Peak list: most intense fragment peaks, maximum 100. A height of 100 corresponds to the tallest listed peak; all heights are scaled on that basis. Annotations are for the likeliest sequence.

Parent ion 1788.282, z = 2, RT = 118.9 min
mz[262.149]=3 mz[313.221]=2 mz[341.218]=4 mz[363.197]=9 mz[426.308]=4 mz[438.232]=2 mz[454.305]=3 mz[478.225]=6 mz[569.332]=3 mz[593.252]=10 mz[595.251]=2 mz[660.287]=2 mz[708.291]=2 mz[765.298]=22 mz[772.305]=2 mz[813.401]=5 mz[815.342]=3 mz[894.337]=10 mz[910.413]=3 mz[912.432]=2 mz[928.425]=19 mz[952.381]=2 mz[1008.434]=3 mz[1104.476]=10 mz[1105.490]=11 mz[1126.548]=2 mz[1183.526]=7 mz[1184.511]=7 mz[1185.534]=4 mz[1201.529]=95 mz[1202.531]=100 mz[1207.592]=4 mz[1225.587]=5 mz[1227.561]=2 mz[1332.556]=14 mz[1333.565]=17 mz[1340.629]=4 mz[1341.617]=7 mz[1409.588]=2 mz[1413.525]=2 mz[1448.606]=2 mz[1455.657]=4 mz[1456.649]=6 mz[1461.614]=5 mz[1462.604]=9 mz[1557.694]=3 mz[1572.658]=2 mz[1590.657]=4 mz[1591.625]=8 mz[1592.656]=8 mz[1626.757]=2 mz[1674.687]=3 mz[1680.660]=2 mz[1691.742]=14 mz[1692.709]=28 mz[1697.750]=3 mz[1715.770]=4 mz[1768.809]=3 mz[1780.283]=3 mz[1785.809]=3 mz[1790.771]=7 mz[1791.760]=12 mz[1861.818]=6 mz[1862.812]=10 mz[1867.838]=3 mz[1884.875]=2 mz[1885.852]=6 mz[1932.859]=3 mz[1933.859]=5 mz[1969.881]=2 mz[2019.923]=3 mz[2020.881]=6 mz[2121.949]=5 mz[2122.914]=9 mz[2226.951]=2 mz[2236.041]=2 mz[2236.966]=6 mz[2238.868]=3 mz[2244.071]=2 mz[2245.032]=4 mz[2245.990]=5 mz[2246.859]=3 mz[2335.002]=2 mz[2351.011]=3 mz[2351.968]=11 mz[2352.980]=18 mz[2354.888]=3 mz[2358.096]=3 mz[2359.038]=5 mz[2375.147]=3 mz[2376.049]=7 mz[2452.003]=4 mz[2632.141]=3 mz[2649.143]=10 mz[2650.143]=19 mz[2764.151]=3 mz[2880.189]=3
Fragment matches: y2 +SR at 262.149, y3 +T at 363.197, y4 +D at 478.225, y5 +D at 593.252, y6 +D at 708.291, y7 +G at 765.298, y8 +E at 894.337, y10 +PL at 1104.476, y11 +P at 1201.529, y12 +M at 1332.556, y13 +E at 1461.614, y14 +E at 1590.657, y16 +VT at 1790.771, y17 +A at 1861.818, y18 +A at 1932.859, y22 at 2351.011, b4 at 341.218, b5 +I at 454.305, b6 +D at 569.332, b8 +ED at 813.401, b9 +D at 928.425, b11 +PT at 1126.548, b12 +V at 1225.587, b13 +D at 1340.629, b14 +D at 1455.657, b18 at 1785.809, b19 +V at 1884.875, y11-H2O at 1183.526, y11-NH3 at 1184.511, y14-H2O at 1572.658, y15-NH3 at 1674.687, b9-H2O at 910.413, b12-H2O at 1207.592, a4 at 313.221, a5 at 426.308, y11 isotope at 1202.531, y12 isotope at 1333.565, b14 isotope at 1456.649, y16 isotope at 1791.760, y17 isotope at 1862.812, y18 isotope at 1933.859
Peptide call: LGLGIDEDDPTVDDTSAAVTEEMPPLEGDDDTSR
Estimated confidence: almost certain
Mods: none
Elemental formula: C146H231N37O65S
Theoretical neutral mass: 3574.5628 Da
Explained intensity: 61%
Bonds covered: 25 of 33
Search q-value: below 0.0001
Precursor neutral mass: 3574.549 Da
Residues whose order the peaks leave open: L1-G4, E7-D8, P10-T11, T15-S16, P25-L26, S33-R34

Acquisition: The biological material was derived from Cricetulus griseus. Conditions of this sample: strain: CHO-K1 (monoclonal antibody producing); material: cells; medium: SFM-II; treatment: temperature shift to 31 °C. The protease used was trypsin. The instrument in this experiment was Orbitrap Eclipse; ions were fragmented by HCD.